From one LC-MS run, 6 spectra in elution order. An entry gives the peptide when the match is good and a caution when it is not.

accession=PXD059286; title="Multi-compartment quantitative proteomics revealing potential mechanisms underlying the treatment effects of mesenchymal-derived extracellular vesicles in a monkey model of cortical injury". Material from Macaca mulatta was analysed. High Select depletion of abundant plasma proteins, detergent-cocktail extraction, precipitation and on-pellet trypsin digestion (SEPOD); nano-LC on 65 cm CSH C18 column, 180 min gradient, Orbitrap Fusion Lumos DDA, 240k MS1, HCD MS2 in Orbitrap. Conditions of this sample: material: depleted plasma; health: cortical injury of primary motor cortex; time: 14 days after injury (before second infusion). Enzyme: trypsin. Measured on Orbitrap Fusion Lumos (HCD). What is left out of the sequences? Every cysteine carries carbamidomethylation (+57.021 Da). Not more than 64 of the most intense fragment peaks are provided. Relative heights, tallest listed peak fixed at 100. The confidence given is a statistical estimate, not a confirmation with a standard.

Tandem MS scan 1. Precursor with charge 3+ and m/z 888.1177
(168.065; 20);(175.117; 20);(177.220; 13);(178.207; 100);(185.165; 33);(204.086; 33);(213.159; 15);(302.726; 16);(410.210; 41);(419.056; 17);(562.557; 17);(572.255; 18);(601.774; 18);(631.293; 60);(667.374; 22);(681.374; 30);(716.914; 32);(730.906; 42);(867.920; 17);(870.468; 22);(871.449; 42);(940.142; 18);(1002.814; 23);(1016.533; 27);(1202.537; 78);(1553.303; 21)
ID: LVVEEKRPCLHVPACKDPEEEK
Conf.: low
Interpreted peaks:
- 1202.54: y10
- 631.29: y5
- 730.91: b12++
- 185.17: a2
- 681.37: b11++
- 1016.53: b17++
- 572.26: int. PACKD
- 601.77: y10++
- 213.16: b2

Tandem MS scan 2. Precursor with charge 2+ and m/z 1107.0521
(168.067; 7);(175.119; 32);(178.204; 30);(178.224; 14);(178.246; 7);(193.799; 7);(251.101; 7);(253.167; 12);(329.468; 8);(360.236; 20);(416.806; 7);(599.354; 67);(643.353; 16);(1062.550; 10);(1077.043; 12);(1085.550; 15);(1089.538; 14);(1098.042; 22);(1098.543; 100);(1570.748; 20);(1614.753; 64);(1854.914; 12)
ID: IRITDNMFCAGYKPGEGKR
Conf.: fairly high
Modifications: only the fixed ones
Calculated mass: 2212.0881 Da
Error: +0.7 ppm
Backbone bonds with an ion: 4 of 18
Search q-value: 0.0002
Interpreted peaks:
- 1098.54: precursor-NH3++
- 599.35: b5
- 1614.75: y14
- 175.12: y1
- 1098.04: precursor-H2O++
- 360.24: y3
- 1570.75: b13
- 643.35: y6
- 253.17: b2-NH3

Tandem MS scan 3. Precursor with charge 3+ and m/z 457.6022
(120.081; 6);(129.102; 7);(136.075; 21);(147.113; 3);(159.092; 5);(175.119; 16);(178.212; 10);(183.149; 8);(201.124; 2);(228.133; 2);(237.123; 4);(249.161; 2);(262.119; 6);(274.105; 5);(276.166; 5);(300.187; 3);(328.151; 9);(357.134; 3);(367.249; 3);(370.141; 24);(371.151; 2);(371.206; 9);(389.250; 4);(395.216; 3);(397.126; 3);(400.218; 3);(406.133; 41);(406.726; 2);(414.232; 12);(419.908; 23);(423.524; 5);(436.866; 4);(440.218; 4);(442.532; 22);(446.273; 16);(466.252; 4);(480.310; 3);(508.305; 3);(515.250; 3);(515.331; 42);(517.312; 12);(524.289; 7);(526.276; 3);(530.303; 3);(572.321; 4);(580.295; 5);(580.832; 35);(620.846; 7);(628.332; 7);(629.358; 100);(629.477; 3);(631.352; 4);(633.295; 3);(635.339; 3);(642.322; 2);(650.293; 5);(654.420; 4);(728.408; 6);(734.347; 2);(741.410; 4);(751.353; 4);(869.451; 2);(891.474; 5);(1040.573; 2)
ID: IPLRYPNAGLTR
Conf.: high
Modifications: none
Calculated mass: 1369.7830 Da
Error: +1.3 ppm
Backbone bonds with an ion: 11 of 11
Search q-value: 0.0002
Interpreted peaks:
- 629.36: y11++
- 580.83: y10++
- 419.91: y11+++
- 136.08: imm Y
- 175.12: y1
- 446.27: y4
- 517.31: y5
- 183.15: a2
- 524.29: y9++
- 620.85: y11-NH3++
- 728.41: y7
- 891.47: y8
- 276.17: y2
- 572.32: y10-NH3++
- 741.41: int. PLRYPN
- 631.35: y6
- 389.25: y3

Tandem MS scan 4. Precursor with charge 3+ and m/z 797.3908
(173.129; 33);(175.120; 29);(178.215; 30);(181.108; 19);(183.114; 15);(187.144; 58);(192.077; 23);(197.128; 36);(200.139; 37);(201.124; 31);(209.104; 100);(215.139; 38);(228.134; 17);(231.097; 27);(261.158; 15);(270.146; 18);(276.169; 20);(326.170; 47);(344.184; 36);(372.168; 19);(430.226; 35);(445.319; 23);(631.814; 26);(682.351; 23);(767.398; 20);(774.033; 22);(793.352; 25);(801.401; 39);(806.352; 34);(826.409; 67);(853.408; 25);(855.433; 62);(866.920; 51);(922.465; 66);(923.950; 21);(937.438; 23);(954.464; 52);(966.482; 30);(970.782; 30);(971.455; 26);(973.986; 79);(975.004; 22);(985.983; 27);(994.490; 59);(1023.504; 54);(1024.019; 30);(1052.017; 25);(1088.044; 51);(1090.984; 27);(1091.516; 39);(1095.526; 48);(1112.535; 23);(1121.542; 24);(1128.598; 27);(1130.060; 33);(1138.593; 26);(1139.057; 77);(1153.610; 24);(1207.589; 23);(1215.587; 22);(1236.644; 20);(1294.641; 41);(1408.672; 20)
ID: LSSDGSPTRITYGTQGSSGYSLR
Conf.: fairly high
Modifications: none
Calculated mass: 2389.1510 Da
Error: -0.2 ppm
Backbone bonds with an ion: 10 of 22
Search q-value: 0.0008
Interpreted peaks:
- 1139.06: y22++
- 826.41: y8
- 922.47: y17++
- 994.49: y19++
- 954.46: y9
- 1095.53: y21++
- 173.13: a2
- 201.12: b2
- 175.12: y1
- 985.98: y19-NH3++
- 1052.02: y20++
- 937.44: y9-NH3
- 682.35: y6
- 1112.54: y11
- 270.15: b3-H2O
- 183.11: b2-H2O

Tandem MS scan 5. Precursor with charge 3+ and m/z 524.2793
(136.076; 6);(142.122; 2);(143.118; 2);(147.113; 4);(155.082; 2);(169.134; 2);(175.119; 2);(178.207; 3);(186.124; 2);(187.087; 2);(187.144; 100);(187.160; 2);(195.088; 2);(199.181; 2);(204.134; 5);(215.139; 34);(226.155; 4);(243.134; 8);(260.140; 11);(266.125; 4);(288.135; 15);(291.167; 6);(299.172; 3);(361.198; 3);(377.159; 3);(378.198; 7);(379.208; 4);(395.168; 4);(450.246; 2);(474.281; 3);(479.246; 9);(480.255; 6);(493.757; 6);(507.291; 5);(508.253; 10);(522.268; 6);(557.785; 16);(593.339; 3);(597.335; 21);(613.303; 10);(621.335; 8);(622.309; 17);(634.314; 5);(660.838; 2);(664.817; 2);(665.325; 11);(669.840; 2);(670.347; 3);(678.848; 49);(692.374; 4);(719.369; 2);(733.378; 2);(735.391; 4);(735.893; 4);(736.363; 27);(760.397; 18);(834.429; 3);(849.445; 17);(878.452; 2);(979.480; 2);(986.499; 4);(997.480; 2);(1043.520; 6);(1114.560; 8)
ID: TLLEAGHIAWTSSGK
Conf.: high
Modifications: none
Calculated mass: 1569.8151 Da
Error: +0.6 ppm
Backbone bonds with an ion: 14 of 14
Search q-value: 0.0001
Interpreted peaks:
- 187.14: a2
- 678.85: y13++
- 215.14: b2
- 736.36: y7
- 622.31: y12++
- 849.45: y8
- 557.79: y11++
- 288.14: int. WT
- 665.33: y6
- 260.14: int. WT-CO
- 613.30: y12-H2O++
- 479.25: y5
- 243.13: int. LE
- 1114.56: y11
- 378.20: y4
- 522.27: y10++
- 291.17: y3
- 493.76: y9++
- 1043.52: y10
- 204.13: y2
- 986.50: y9
- 266.13: int. AGH
- 735.89: y14++ isotope
- 395.17: int. EAGH
- 735.39: y14++
- 147.11: y1
- 379.21: int. AGHI
- 670.35: y13-H2O++ isotope
- 669.84: y13-H2O++
- 186.12: y2-H2O
- 195.09: int. GH
Likely interfering peptide: EAPKVVEEQESRVHYTVCIWR, 5+, precursor 523.87. Ions: y1 175.12, y2 361.20, y3 474.28, y4 634.31, y5 733.38, y6 834.43

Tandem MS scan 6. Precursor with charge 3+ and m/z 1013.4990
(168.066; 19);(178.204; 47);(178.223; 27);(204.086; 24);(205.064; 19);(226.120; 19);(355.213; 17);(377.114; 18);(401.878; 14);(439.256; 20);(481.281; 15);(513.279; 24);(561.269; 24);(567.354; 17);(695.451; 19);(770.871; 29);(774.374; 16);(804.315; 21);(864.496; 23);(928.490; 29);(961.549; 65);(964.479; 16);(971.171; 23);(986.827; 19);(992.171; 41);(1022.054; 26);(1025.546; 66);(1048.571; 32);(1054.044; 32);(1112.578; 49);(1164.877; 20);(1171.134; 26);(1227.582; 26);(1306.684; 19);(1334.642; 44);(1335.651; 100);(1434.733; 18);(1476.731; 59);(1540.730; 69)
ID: GM(ox)ADQDGLKPIIDKPSEDSPPLEM(ox)LGPR
Conf.: fairly high
Modifications: oxidation on M2 and oxidation on M24
Calculated mass: 3037.4736 Da
Error: +0.5 ppm
Backbone bonds with an ion: 7 of 27
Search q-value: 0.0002
Interpreted peaks:
- 1540.73: y14
- 1025.55: y9
- 961.55: y9-CH4SO
- 1476.73: y14-CH4SO
- 1112.58: y10
- 992.17: precursor-CH4SO+++
- 1054.04: y19++
- 770.87: y14++
- 928.49: y8
- 513.28: y9++
- 864.50: y8-CH4SO
- 804.32: b8
- 439.26: int. PIID
- 205.06: b2
- 567.35: int. PIIDK